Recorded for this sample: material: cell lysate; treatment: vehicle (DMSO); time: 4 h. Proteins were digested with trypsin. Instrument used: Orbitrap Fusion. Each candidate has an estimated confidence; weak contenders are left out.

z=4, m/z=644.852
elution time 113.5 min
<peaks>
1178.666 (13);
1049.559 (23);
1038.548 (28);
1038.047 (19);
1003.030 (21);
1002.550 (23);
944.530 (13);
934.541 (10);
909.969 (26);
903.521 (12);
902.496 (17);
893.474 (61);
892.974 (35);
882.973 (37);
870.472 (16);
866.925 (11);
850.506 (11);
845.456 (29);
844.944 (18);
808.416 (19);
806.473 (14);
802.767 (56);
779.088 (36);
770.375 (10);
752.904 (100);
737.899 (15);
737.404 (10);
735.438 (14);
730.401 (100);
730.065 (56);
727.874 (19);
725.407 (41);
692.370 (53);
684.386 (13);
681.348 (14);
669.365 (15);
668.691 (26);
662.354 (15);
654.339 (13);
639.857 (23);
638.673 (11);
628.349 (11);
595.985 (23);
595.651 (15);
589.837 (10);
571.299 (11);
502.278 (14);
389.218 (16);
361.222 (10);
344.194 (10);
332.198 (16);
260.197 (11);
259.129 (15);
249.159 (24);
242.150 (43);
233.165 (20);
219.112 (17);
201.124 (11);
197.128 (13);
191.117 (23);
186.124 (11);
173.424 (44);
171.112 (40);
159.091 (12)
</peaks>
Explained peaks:
730.401,y19+++ iso1
752.904,y13++
802.767,y21+++
730.065,y19+++
692.370,y18+++
242.150,b3
171.112,b2
779.088,y20+++
1038.548,b19++
909.969,y15++
668.691,y17+++
1002.550,y17++
191.117,internal-AF-CO
639.857,y11++
1049.559,y9
1003.030,b18++
808.416,y14-NH3++
1038.047,y18++
219.112,internal-AF
389.218,b4
332.198,internal-IAF
806.473,y7
735.438,y6
502.278,y13+++
944.530,b9
159.091,Imm-W
186.124,internal-GK
260.197,y2
934.541,y8
361.222,a4
Possible sequences:
#1 GIAFLAGKWQPETKDQAYAQLLK (99%)
Chemical formula: C120H186N30O33 | Share of listed intensity explained: 58% | Backbone bonds with an ion: 16 of 22 | Protein: Sugar phosphate isomerase/epimerase (ABID13_002833, A0A3E2VS48) | Position in protein: 107-129 | Taxon: Enterocloster citroniae | Order not fixed by the main ion series: G1-I2, G7-K8, P11-E12, T13-K14, Q20-L21, L22-K23